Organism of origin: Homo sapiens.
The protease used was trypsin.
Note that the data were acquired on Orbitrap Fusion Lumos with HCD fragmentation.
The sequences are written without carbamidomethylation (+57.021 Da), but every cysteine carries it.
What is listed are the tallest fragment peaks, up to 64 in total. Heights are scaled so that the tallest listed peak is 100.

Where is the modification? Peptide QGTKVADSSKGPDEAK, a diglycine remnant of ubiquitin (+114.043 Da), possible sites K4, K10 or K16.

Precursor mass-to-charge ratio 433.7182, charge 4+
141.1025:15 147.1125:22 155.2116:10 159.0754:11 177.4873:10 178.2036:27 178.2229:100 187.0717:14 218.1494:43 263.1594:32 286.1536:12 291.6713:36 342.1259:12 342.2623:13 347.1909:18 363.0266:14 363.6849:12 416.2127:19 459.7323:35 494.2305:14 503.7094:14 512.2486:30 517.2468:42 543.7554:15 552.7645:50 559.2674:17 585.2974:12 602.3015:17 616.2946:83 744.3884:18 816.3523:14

ion(s): y9^2 at 459.7323, y10^2 at 517.2468 and y11^2 at 552.7645 | fits: K4 | does not fit: K10. Ion evidence (y2 at 218.1494, y11^2 at 552.7645 and y6 at 616.2946) fits K4, not K16. The modification sits at K4, so the peptide is QGTK(gg)VADSSKGPDEAK.

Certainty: high
Peak labels:
- 147.11: y1
- 218.15: y2
- 347.19: y3
- 559.27: y5
- 616.29: y6
- 744.39: y7
- 416.21: y8^2
- 459.73: y9^2
- 517.25: y10^2
- 552.76: y11^2
- 602.30: y12^2
- 543.76: y11-H2O^2
- 512.25: b4-NH3
- 159.08: internal-GT
- 187.07: internal-AD